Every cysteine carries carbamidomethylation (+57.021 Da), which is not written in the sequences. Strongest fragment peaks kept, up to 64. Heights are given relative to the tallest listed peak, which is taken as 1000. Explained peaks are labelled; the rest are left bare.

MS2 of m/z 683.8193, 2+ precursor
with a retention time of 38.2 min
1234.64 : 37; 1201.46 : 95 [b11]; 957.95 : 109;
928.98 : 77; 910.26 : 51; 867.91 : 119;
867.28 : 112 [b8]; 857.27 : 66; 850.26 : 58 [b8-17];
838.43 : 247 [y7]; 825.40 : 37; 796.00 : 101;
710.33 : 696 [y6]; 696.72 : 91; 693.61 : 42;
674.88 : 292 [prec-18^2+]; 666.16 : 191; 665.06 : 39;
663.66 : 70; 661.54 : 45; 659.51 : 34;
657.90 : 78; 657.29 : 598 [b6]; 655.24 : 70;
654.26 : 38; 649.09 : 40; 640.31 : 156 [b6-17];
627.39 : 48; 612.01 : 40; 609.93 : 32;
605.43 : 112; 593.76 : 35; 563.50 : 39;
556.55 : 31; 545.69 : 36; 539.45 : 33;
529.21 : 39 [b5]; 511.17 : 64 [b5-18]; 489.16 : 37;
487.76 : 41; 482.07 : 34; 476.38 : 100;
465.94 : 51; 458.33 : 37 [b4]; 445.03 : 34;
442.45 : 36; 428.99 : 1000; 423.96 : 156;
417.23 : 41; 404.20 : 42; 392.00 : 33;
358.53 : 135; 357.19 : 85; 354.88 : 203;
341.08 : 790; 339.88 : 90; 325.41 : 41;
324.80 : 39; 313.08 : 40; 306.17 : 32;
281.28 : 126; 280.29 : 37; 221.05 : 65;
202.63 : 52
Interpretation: VNDEAQPIGNYF
Confidence: 80%
Competing matches: none of these [20%]
Observed mass: 1365.624 Da

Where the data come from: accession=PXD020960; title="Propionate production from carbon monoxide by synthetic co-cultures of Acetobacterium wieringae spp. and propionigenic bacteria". The study covers Acetobacterium wieringae and Anaerotignum neopropionicum DSM 3847. Sample details: strain: Acetobacterium wieringae strain JM + Anaerotignum neopropionicum DSM 3847; material: cell pellet; treatment: carbon monoxide with 20 mM acetate; medium: basal medium with 1 mM formate, 0.1 g/L yeast extract, 20 mM acetate, CO/N2/CO2 (50:30:20) headspace; time: day 15; extract: SDS lysate, in-gel trypsin digest; fraction: gel slice 4. Proteolysis: trypsin. Spectra were acquired by CID fragmentation; the instrument was LTQ Orbitrap. Expect fragment mass errors of up to 0.5 m/z.